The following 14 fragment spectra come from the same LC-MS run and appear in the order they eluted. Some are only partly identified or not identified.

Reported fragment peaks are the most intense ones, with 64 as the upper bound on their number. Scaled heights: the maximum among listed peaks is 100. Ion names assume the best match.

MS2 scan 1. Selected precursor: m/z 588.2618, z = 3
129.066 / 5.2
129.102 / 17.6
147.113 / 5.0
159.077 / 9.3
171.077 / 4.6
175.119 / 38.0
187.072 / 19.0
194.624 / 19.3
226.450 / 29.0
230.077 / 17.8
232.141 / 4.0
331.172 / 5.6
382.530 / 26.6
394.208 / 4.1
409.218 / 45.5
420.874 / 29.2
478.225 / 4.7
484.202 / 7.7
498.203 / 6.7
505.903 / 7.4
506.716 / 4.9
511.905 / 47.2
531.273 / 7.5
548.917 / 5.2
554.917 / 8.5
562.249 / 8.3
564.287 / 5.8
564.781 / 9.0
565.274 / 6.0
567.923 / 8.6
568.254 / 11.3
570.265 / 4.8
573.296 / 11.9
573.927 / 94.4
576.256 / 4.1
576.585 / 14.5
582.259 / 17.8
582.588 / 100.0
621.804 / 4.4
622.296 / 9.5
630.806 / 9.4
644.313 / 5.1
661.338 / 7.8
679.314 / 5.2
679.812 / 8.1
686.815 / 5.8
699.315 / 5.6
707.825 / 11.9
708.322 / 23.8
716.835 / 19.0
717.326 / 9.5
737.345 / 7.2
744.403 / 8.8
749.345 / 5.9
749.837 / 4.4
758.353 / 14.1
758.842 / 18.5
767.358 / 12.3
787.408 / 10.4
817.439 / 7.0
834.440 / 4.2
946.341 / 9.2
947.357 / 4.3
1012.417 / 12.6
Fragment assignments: 175.119 -> y1 | 194.624 -> y3++ | 661.338 -> y6 | 331.172 -> y6++ | 409.218 -> y8++ | 573.296 -> y11++ | 630.806 -> y12++ | 716.835 -> y14++ | 478.225 -> y14+++ | 767.358 -> y15++ | 511.905 -> y15+++ | 554.917 -> y16+++ | 230.077 -> b2 | 946.341 -> b9 | 644.313 -> y6-NH3 | 564.287 -> y11-H2O++ | 564.781 -> y11-NH3++ | 621.804 -> y12-H2O++ | 622.296 -> y12-NH3++ | 679.314 -> y13-H2O++ | 679.812 -> y13-NH3++ | 707.825 -> y14-H2O++ | 708.322 -> y14-NH3++ | 758.353 -> y15-H2O++ | 758.842 -> y15-NH3++ | 582.259 -> p-H2O+++ | 582.588 -> p-NH3+++ | 159.077 -> int. TG | 187.072 -> int. EG
Plausible peptides:
1. (carb)-GETGDDGRDGVGSEGRR - 85%
Matched intensity: 56%
Species: Homo sapiens
Precursor neutral mass: 1761.764 Da

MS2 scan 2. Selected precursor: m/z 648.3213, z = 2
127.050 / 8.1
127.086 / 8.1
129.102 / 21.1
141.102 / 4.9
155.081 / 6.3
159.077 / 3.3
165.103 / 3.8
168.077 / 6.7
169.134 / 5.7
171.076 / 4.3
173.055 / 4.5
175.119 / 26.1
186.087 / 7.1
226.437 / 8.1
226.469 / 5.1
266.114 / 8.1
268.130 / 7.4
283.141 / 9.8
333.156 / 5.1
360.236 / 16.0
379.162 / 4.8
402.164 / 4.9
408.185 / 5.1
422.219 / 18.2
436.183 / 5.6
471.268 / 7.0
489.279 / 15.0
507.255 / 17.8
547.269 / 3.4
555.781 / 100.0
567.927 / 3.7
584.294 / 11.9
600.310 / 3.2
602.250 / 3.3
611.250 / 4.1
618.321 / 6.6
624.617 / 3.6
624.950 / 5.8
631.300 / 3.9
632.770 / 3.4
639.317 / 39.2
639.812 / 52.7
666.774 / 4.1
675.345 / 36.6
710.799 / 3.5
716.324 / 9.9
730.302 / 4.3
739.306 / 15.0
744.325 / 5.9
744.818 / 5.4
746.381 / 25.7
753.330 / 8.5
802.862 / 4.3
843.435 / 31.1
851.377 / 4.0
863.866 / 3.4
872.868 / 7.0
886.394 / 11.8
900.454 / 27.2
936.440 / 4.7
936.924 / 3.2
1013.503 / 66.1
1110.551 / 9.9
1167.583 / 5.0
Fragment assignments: 175.119 -> y1 | 360.236 -> y3 | 489.279 -> y4 | 618.321 -> y5 | 675.345 -> y6 | 1013.503 -> y10 | 507.255 -> y10++ | 1110.551 -> y11 | 555.781 -> y11++ | 1167.583 -> y12 | 584.294 -> y12++ | 186.087 -> b2 | 283.141 -> b3 | 471.268 -> y4-H2O | 600.310 -> y5-H2O | 547.269 -> y11-NH3++ | 168.077 -> b2-H2O | 266.114 -> b3-NH3 | 639.317 -> p-H2O++ | 639.812 -> p-NH3++ | 127.086 -> int. GP-CO | 155.081 -> int. GP
Plausible peptides:
1. QGPPGPSGEEGKR - 99%
Matched intensity: 59%
Species: Homo sapiens
Precursor neutral mass: 1294.628 Da

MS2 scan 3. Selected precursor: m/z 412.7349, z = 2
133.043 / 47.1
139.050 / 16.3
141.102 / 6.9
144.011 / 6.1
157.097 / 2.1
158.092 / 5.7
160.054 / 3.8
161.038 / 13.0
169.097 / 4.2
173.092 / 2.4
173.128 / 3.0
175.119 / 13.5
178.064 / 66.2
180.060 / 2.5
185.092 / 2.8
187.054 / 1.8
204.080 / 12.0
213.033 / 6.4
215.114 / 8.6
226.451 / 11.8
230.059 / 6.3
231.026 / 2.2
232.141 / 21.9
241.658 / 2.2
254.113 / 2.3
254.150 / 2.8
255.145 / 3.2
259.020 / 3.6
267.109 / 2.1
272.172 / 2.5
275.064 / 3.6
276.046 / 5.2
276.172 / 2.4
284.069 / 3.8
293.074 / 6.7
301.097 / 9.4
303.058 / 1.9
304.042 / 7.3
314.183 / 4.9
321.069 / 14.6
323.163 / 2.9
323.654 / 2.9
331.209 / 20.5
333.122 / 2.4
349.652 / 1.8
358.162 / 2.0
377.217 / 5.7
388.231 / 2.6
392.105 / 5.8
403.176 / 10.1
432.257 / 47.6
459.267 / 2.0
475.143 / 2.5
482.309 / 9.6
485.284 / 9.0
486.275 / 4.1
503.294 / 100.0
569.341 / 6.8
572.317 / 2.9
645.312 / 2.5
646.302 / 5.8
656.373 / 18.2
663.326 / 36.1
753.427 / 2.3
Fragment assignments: 175.119 -> y1 | 272.172 -> y2 | 482.309 -> y4 | 241.658 -> y4++ | 569.341 -> y5 | 656.373 -> y6 | 753.427 -> y7 | 377.217 -> y7++ | 169.097 -> b2 | 158.092 -> y1-NH3 | 255.145 -> y2-NH3 | 276.172 -> y5-H2O++ | 141.102 -> a2
Plausible peptides:
1. APSSPIPR - 85%
Matched intensity: 13%
Species: Homo sapiens
Precursor neutral mass: 823.455 Da

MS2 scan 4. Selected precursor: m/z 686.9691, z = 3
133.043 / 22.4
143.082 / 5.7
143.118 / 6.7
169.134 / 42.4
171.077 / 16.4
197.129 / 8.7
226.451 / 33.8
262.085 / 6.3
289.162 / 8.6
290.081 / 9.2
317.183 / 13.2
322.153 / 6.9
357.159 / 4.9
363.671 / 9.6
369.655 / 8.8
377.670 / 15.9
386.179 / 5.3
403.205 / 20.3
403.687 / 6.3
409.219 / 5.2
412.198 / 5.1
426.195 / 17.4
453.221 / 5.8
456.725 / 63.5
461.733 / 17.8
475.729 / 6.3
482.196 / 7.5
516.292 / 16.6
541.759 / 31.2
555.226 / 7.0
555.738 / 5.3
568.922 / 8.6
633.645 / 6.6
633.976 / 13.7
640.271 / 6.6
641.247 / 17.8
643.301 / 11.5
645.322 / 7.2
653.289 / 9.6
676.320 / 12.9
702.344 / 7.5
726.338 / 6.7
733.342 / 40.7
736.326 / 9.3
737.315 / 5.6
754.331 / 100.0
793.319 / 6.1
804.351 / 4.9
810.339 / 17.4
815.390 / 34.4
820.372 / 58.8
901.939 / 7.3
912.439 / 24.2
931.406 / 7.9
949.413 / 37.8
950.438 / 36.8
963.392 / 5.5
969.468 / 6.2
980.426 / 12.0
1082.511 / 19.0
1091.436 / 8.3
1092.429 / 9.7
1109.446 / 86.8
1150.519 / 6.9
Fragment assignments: 289.162 -> y3 | 403.205 -> y4 | 516.292 -> y5 | 676.320 -> y6 | 733.342 -> y7 | 820.372 -> y8 | 949.413 -> y9 | 1109.446 -> y10 | 555.226 -> y10++ | 653.289 -> y12++ | 409.219 -> b4 | 754.331 -> b7 | 377.670 -> b7++ | 426.195 -> b8++ | 475.729 -> b9++ | 386.179 -> y4-NH3 | 931.406 -> y9-H2O | 1091.436 -> y10-H2O | 1092.429 -> y10-NH3 | 736.326 -> b7-H2O | 143.118 -> a2 | 726.338 -> a7 | 169.134 -> int. PV-CO | 197.129 -> int. PV | 262.085 -> int. C(cam)E-CO | 290.081 -> int. C(cam)E | 357.159 -> int. PVC(cam) | 133.043 -> immonium C(cam)
Plausible peptides:
1. IGTHC(cam)GQPVC(cam)ESGC(cam)LNGGR - 99%
Matched intensity: 54%
Species: Homo sapiens
Precursor neutral mass: 2057.885 Da

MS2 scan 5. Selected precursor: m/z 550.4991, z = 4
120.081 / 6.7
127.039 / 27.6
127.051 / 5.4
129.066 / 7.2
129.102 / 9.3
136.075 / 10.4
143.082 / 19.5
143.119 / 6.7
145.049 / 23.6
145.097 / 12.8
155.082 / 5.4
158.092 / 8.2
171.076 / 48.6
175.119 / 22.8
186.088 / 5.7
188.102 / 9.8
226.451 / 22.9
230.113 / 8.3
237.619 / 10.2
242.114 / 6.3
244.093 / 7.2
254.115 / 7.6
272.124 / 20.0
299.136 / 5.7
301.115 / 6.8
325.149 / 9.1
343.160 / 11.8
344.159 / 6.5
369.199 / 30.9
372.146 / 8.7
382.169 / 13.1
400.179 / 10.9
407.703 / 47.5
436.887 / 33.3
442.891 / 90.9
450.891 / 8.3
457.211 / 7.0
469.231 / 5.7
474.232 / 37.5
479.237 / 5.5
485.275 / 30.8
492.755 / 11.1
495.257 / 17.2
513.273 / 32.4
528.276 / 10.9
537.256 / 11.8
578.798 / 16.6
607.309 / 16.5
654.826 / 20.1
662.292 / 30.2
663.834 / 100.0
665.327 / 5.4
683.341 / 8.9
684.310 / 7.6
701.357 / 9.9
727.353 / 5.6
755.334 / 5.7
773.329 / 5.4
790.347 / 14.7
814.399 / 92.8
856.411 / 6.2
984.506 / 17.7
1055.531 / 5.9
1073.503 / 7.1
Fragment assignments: 175.119 -> y1 | 474.232 -> y4 | 237.619 -> y4++ | 662.292 -> y6 | 790.347 -> y7 | 1073.503 -> y10 | 537.256 -> y10++ | 244.093 -> b3 | 301.115 -> b4 | 158.092 -> y1-NH3 | 344.159 -> y3-NH3 | 773.329 -> y7-NH3
Plausible peptides:
1. GDAGAP(ox)GAP(ox)GSQGAP(ox)GLQGMP(ox)GER - 30%
Precursor neutral mass: 2197.967 Da

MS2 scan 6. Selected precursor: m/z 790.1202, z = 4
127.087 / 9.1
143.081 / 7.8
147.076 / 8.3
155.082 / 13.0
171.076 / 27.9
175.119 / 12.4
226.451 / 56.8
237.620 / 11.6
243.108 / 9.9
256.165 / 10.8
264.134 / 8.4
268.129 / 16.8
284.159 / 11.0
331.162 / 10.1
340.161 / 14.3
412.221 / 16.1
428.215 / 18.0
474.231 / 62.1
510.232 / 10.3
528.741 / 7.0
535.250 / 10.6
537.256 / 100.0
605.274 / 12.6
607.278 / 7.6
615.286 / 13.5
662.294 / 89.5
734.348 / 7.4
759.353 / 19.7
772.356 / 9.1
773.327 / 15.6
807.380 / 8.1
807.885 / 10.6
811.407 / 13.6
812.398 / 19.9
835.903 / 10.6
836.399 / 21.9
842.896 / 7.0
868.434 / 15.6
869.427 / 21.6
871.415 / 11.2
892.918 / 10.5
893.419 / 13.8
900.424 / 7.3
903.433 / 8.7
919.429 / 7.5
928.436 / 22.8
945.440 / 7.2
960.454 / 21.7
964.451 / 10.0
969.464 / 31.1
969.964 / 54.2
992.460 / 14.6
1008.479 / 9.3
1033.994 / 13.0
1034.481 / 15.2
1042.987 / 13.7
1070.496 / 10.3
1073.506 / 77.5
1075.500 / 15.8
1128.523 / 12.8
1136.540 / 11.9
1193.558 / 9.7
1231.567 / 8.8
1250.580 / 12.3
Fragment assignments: 175.119 -> y1 | 474.231 -> y4 | 237.620 -> y4++ | 605.274 -> y5 | 662.294 -> y6 | 903.433 -> y8 | 960.454 -> y9 | 1073.506 -> y10 | 537.256 -> y10++ | 1231.567 -> y12 | 772.356 -> y16++ | 243.108 -> b4 | 340.161 -> b5 | 510.232 -> b7 | 1193.558 -> b15 | 1250.580 -> b16 | 759.353 -> b19++ | 807.885 -> b20++ | 892.918 -> b22++ | 928.436 -> b23++ | 992.460 -> b25++ | 1042.987 -> b26++ | 773.327 -> y7-NH3 | 528.741 -> y10-NH3++ | 607.278 -> y12-H2O++ | 945.440 -> y20-H2O++ | 919.429 -> b23-H2O++ | 1033.994 -> b26-H2O++ | 1034.481 -> b26-NH3++ | 127.087 -> int. GP-CO | 143.081 -> int. AA | 155.082 -> int. GP | 171.076 -> int. P(ox)G | 268.129 -> int. GPP(ox) | 284.159 -> int. P(ox)GL | 412.221 -> int. P(ox)GLQ | 535.250 -> int. PP(ox)GPP(ox)G | 893.419 -> b22++ 13C
Plausible peptides:
1. GGAGPP(ox)GP(ox)EGGKGAAGPP(ox)GPP(ox)GAAGTP(ox)GLQGMP(ox)GER - 60%
Precursor neutral mass: 3156.452 Da

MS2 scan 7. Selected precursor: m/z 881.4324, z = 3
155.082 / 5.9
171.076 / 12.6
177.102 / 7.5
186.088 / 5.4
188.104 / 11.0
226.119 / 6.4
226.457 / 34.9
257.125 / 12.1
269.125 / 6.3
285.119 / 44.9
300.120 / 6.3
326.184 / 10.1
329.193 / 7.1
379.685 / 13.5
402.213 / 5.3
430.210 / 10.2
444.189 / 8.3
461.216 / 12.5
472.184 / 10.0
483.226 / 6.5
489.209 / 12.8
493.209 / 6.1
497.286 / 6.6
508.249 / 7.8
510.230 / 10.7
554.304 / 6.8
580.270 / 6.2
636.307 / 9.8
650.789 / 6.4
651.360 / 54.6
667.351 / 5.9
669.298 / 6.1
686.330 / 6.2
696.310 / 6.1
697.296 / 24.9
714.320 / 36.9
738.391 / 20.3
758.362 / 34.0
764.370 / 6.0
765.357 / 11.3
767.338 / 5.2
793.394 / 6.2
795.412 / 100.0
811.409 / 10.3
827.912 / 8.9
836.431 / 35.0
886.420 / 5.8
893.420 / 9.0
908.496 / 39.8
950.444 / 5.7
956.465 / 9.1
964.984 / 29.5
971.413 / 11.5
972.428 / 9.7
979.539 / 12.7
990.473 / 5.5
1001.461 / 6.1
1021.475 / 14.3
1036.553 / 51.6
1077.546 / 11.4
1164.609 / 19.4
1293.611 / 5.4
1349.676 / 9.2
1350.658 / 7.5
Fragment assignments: 329.193 -> y3 | 497.286 -> y5 | 554.304 -> y6 | 651.360 -> y7 | 326.184 -> y7++ | 738.391 -> y8 | 795.412 -> y9 | 908.496 -> y10 | 979.539 -> y11 | 1036.553 -> y12 | 1164.609 -> y13 | 1349.676 -> y15 | 836.431 -> y19++ | 964.984 -> y22++ | 1077.546 -> y25++ | 489.209 -> b5 | 714.320 -> b8 | 971.413 -> b11 | 827.912 -> y19-NH3++ | 956.465 -> y22-NH3++ | 472.184 -> b5-NH3 | 696.310 -> b8-H2O | 697.296 -> b8-NH3 | 177.102 -> a2 | 461.216 -> a5 | 686.330 -> a8 | 155.082 -> int. PG | 171.076 -> int. P(ox)G | 186.088 -> int. GQ | 226.119 -> int. PGA | 257.125 -> int. QQ | 269.125 -> int. GNP | 285.119 -> int. P(ox)GN | 508.249 -> int. PGPAGQ | 510.230 -> int. P(ox)GNPGA
Plausible peptides:
1. GFP(ox)GNPGAP(ox)GSPGPAGQQGAIGSPGPAGPR - 35%
Precursor neutral mass: 2641.275 Da

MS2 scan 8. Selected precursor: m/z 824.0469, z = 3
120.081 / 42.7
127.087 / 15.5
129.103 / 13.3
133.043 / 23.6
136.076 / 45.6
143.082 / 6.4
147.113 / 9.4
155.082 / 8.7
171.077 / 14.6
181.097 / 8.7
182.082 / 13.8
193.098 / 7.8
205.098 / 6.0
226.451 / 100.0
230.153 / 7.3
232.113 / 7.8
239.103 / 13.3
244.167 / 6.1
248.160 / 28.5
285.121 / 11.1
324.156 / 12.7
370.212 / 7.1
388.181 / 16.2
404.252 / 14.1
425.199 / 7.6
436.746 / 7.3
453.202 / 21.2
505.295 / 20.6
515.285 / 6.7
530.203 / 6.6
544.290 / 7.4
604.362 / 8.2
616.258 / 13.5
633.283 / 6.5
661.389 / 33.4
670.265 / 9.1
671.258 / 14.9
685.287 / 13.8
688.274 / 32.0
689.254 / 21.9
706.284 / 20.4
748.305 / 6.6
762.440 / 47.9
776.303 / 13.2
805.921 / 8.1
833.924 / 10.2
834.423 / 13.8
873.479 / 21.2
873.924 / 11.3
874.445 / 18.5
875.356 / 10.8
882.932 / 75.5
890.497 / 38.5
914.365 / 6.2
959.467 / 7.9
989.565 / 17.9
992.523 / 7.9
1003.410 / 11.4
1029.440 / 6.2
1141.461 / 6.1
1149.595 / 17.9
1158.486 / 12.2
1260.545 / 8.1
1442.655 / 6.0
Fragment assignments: 147.113 -> y1 | 248.160 -> y2 | 404.252 -> y4 | 505.295 -> y5 | 604.362 -> y6 | 661.389 -> y7 | 762.440 -> y8 | 890.497 -> y9 | 989.565 -> y10 | 1149.595 -> y11 | 882.932 -> y16++ | 388.181 -> b4 | 706.284 -> b7 | 1029.440 -> b10 | 1158.486 -> b11 | 129.103 -> y1-H2O | 230.153 -> y2-H2O | 873.479 -> y9-NH3 | 436.746 -> y9-H2O++ | 873.924 -> y16-H2O++ | 155.082 -> b2-H2O | 530.203 -> b5-H2O | 688.274 -> b7-H2O | 689.254 -> b7-NH3 | 1141.461 -> b11-NH3 | 324.156 -> int. PPE | 453.202 -> int. PPEE | 133.043 -> immonium C(cam) | 136.076 -> immonium Y
Plausible peptides:
1. ATNTC(cam)GTPPEEYC(cam)VQTGVTGVTK - 99%
Matched intensity: 56%
Species: Homo sapiens
Precursor neutral mass: 2469.119 Da

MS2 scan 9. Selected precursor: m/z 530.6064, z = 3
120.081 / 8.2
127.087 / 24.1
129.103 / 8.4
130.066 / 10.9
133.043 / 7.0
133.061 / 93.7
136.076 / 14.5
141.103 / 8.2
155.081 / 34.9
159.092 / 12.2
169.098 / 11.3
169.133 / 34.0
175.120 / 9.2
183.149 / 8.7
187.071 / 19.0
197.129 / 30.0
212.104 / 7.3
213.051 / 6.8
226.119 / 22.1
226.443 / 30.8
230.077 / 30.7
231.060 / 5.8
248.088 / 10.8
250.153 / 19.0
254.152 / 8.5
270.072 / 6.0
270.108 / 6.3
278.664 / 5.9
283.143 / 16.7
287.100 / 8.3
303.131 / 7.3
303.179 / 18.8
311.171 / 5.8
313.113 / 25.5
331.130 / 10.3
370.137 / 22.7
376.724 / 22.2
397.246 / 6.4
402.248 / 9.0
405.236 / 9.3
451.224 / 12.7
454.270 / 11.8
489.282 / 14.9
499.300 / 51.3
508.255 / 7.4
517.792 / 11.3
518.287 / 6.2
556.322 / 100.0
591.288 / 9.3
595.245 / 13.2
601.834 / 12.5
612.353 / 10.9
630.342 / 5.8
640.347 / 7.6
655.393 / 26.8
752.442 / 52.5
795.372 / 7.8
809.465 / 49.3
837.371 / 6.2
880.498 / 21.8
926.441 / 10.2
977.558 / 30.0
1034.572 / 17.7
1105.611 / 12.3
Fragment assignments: 175.120 -> y1 | 303.179 -> y3 | 402.248 -> y4 | 499.300 -> y5 | 250.153 -> y5++ | 556.322 -> y6 | 278.664 -> y6++ | 655.393 -> y7 | 752.442 -> y8 | 376.724 -> y8++ | 809.465 -> y9 | 405.236 -> y9++ | 880.498 -> y10 | 977.558 -> y11 | 489.282 -> y11++ | 1034.572 -> y12 | 517.792 -> y12++ | 1105.611 -> y13 | 601.834 -> y14++ | 630.342 -> y15++ | 230.077 -> b2 | 331.130 -> b3 | 313.113 -> b3-H2O | 370.137 -> b4-H2O | 595.245 -> b7-H2O | 303.131 -> a3 | 127.087 -> int. GP-CO | 141.103 -> int. PA-CO | 155.081 -> int. GP | 169.098 -> int. PA | 169.133 -> int. PV-CO | 197.129 -> int. PV | 226.119 -> int. GPA | 254.152 -> int. GPV | 283.143 -> int. GPAG | 311.171 -> int. GPVG
Plausible peptides:
1. (carb)-GETGPAGPAGPVGPVGAR - 75%
Precursor neutral mass: 1588.797 Da

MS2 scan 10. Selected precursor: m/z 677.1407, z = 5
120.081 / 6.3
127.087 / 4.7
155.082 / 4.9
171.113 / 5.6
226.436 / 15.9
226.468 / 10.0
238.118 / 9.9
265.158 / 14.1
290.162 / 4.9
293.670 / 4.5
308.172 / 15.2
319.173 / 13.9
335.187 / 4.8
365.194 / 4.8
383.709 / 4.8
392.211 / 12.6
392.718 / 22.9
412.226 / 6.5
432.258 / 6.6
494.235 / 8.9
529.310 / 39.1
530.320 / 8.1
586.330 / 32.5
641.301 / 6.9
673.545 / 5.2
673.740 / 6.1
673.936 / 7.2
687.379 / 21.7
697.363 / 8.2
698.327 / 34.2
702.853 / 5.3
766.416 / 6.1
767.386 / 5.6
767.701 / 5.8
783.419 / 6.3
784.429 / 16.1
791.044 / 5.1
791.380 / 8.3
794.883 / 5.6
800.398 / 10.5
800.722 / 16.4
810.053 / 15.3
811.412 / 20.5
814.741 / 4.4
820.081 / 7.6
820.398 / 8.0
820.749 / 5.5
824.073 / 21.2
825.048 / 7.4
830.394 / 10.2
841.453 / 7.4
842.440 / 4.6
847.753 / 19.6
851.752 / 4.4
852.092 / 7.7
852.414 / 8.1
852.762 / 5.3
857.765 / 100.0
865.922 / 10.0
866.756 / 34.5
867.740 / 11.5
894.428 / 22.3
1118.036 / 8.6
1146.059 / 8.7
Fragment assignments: 319.173 -> y3 | 432.258 -> y4 | 529.310 -> y5 | 265.158 -> y5++ | 586.330 -> y6 | 293.670 -> y6++ | 687.379 -> y7 | 784.429 -> y8 | 392.718 -> y8++ | 841.453 -> y9 | 820.081 -> y27+++ | 857.765 -> y28+++ | 171.113 -> b2 | 308.172 -> b3 | 365.194 -> b4 | 494.235 -> b5 | 641.301 -> b6 | 698.327 -> b7 | 811.412 -> b8 | 800.398 -> b25+++ | 824.073 -> b26+++ | 847.753 -> b27+++ | 866.756 -> b28+++ | 335.187 -> y7-H2O++ | 766.416 -> y8-H2O | 383.709 -> y8-H2O++ | 412.226 -> y9-H2O++ | 290.162 -> b3-H2O | 783.419 -> a8 | 673.545 -> p-H2O^5 | 673.740 -> p-NH3^5 | 127.087 -> int. GP-CO | 155.082 -> int. GP | 120.081 -> immonium F | 673.936 -> p-NH3^5 13C
Plausible peptides:
1. GLHGEFGLP(ox)GPAGPRGERGPP(ox)GESGAAGPTGPIGSR - 30%
Precursor neutral mass: 3380.667 Da

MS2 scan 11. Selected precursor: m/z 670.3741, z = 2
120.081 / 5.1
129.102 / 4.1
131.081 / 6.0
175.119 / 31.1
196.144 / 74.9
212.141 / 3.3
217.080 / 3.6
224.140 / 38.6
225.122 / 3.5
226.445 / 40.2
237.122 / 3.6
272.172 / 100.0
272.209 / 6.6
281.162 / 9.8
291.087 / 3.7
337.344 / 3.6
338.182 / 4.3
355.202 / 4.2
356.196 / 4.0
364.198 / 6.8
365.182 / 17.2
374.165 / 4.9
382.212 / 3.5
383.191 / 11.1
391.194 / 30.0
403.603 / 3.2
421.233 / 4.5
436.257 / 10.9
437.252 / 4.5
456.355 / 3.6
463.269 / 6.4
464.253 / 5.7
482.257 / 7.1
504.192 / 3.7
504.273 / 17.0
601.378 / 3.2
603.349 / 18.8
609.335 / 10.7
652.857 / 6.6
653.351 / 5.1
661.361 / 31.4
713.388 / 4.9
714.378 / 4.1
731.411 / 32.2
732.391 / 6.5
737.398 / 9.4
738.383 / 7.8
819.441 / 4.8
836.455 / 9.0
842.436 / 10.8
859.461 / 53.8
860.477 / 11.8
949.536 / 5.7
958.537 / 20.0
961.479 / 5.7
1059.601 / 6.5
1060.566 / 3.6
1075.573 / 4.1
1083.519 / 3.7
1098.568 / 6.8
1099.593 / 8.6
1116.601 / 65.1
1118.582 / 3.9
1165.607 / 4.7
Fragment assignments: nothing assigned
Plausible peptides: no peptide assigned
Precursor neutral mass: 1338.734 Da

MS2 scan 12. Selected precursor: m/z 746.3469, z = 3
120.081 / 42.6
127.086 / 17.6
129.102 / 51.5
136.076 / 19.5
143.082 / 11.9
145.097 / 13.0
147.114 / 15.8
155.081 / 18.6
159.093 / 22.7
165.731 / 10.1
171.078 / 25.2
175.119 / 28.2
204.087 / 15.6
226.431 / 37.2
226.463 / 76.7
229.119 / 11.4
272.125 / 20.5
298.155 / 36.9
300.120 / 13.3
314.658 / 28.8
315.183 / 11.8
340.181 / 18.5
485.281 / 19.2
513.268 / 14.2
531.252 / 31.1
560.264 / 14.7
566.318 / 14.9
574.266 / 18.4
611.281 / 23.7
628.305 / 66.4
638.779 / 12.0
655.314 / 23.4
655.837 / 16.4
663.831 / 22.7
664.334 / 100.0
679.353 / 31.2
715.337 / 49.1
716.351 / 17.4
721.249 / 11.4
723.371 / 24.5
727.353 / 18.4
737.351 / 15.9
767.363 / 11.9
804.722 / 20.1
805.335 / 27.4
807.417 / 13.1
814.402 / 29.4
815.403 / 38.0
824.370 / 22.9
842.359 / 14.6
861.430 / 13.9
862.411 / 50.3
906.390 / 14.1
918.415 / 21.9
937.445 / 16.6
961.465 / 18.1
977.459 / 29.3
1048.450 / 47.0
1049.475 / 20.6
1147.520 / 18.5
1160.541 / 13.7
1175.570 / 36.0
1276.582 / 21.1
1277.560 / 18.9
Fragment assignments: nothing assigned
Plausible peptides: no reliable match
Precursor neutral mass: 2236.019 Da

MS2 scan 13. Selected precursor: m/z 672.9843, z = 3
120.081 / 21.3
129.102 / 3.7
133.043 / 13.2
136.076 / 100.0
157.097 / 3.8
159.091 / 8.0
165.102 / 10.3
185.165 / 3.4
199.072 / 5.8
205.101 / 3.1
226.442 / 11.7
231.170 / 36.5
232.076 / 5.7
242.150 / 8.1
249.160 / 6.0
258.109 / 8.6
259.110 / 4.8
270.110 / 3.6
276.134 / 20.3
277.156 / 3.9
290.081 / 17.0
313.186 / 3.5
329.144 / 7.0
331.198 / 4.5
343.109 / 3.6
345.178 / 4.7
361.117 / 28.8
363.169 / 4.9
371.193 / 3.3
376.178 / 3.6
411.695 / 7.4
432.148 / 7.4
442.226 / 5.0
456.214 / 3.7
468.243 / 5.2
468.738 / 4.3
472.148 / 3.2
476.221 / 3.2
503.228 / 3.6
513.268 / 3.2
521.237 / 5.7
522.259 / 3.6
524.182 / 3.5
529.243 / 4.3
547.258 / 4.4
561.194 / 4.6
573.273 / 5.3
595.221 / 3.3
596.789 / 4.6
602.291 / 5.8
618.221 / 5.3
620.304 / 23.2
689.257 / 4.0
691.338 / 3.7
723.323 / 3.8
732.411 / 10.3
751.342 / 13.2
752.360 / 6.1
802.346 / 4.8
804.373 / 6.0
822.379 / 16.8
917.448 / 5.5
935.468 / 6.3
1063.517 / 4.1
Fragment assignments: 231.170 -> y2 | 276.134 -> b2 | 363.169 -> b3 | 521.237 -> b5 | 620.304 -> b6 | 751.342 -> b7 | 822.379 -> b8 | 935.468 -> b9 | 1063.517 -> b10 | 259.110 -> b2-NH3 | 503.228 -> b5-H2O | 602.291 -> b6-H2O | 804.373 -> b8-H2O | 917.448 -> b9-H2O | 232.076 -> int. AC(cam) | 242.150 -> int. LQ | 249.160 -> int. YL-CO | 258.109 -> int. QE | 277.156 -> int. YL | 290.081 -> int. C(cam)E | 313.186 -> int. ALQ | 329.144 -> int. QEA | 343.109 -> int. EAC(cam)-H2O | 345.178 -> int. SSAV | 361.117 -> int. EAC(cam) | 371.193 -> int. LQE | 524.182 -> int. C(cam)EAY | 120.081 -> immonium F | 133.043 -> immonium C(cam) | 136.076 -> immonium Y
Plausible peptides:
1. FQSSAVMALQEAC(cam)EAYLV - 99%
Matched intensity: 70%
Species: Homo sapiens
Precursor neutral mass: 2015.931 Da

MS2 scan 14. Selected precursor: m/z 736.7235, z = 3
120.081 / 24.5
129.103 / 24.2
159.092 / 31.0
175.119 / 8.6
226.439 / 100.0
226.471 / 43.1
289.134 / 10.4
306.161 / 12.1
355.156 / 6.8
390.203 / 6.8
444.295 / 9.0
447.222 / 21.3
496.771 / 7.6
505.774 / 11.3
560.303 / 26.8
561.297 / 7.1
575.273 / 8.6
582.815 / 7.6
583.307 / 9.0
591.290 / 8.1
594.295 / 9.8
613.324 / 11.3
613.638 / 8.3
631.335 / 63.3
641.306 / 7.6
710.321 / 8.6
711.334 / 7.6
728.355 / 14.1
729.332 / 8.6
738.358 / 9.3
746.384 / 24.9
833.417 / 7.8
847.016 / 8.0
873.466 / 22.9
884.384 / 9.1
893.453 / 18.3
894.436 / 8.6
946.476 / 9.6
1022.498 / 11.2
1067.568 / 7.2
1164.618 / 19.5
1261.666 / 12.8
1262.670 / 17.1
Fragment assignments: 175.119 -> y1 | 444.295 -> y4 | 873.466 -> y8 | 505.774 -> y9++ | 1067.568 -> y10 | 1164.618 -> y11 | 582.815 -> y11++ | 1261.666 -> y12 | 631.335 -> y12++ | 591.290 -> b4 | 946.476 -> b8 | 496.771 -> y9-H2O++ | 306.161 -> a2 | 120.081 -> immonium F | 159.092 -> immonium W | 1262.670 -> y12 13C
Plausible peptides:
1. WFKEGGQLPPGHSVQDGVLR at M+1 - 90%
Matched intensity: 38%
Species: Homo sapiens
Precursor neutral mass: 2207.149 Da (M+1 peak)

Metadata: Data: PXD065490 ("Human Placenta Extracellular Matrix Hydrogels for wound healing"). Species: Homo sapiens. Recorded for this sample: material: decellularized placental extracellular matrix. Cleavage enzyme: trypsin. Which instrument? Orbitrap Exploris 480.